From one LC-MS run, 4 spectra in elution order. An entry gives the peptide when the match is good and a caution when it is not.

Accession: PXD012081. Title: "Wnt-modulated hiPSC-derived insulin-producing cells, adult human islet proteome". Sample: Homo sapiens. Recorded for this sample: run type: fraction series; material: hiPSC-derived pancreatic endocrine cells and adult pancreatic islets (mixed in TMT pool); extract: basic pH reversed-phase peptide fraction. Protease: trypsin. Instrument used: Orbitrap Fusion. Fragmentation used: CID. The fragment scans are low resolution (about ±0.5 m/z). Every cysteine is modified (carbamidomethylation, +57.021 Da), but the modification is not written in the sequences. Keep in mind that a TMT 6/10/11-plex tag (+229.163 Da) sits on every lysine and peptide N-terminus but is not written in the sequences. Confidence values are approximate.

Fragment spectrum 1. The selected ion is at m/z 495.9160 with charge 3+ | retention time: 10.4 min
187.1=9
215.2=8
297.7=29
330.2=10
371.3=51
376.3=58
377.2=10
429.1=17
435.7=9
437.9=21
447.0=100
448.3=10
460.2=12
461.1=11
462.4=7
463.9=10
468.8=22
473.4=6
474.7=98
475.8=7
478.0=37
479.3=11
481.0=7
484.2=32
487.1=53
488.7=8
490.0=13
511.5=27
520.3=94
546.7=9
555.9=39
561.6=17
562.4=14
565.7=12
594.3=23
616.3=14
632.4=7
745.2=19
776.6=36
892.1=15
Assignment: QEEEM(ox)M(ox)AK (99%)
Intensity explained: 57%
Peak identities:
m/z 447.0: y2 or b5²⁺
m/z 520.3: b6²⁺
m/z 376.3: y1
m/z 487.1: b2
m/z 371.3: y4²⁺
m/z 555.9: b7²⁺
m/z 297.7: y3²⁺
m/z 594.3: y3
m/z 745.2: b4
m/z 429.1: y2-H2O
m/z 892.1: b5
m/z 616.3: b3
m/z 490.0: precursor-H2O³⁺
m/z 377.2: y1 iso1
m/z 330.2: a1
m/z 546.7: b7-H2O²⁺
m/z 435.7: y5²⁺

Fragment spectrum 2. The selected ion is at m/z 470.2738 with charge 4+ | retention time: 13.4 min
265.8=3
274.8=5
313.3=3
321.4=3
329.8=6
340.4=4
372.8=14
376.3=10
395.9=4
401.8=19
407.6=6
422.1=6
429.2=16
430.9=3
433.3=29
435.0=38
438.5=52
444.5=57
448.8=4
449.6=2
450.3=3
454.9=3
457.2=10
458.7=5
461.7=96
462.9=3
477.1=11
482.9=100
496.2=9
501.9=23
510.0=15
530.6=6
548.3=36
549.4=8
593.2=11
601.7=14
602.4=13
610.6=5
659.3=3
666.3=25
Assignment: RPRPPNAPSQDGK (50%)
Peak identities:
m/z 482.9: b11³⁺
m/z 444.5: b10³⁺
m/z 548.3: y3
m/z 433.3: y2
m/z 666.3: b10²⁺
m/z 401.8: b9³⁺
m/z 510.0: b7²⁺
m/z 372.8: b8³⁺
m/z 601.7: b9²⁺
m/z 376.3: y1
m/z 549.4: y3 iso1
m/z 430.9: y6²⁺

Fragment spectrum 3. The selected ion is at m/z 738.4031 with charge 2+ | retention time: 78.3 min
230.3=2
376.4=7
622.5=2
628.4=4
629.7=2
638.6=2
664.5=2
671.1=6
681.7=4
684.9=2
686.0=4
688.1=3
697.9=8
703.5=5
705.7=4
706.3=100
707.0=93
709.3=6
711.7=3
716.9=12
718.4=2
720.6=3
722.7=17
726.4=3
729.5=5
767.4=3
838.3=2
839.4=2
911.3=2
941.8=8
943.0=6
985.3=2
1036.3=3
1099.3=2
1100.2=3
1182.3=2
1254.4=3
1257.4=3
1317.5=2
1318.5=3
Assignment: M(ox)NFESFVK (90%)
Intensity explained: 7%
Peak identities:
m/z 376.4: y1
m/z 709.3: y4
m/z 729.5: precursor-H2O²⁺
m/z 767.4: b4
m/z 838.3: y5
m/z 622.5: y3

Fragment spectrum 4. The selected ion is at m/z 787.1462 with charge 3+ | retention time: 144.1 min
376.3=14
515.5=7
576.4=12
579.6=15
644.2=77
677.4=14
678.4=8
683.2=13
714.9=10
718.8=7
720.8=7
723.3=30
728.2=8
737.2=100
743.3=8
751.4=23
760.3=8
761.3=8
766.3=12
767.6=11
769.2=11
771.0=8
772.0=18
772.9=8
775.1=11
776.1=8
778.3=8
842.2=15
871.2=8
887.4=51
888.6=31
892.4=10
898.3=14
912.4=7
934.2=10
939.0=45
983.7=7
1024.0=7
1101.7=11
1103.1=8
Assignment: TKEVLQEWPLTTVK (99%)
Intensity explained: 52%
Peak identities:
m/z 737.2: b8²⁺
m/z 644.2: b7²⁺
m/z 887.4: y6
m/z 772.0: y11²⁺
m/z 842.2: b10²⁺
m/z 579.6: b6²⁺
m/z 677.4: y4
m/z 376.3: y1
m/z 576.4: y3
m/z 892.4: b11²⁺
m/z 934.2: b12-H2O²⁺
m/z 678.4: y4 iso1
m/z 983.7: b13-H2O²⁺
m/z 515.5: b5²⁺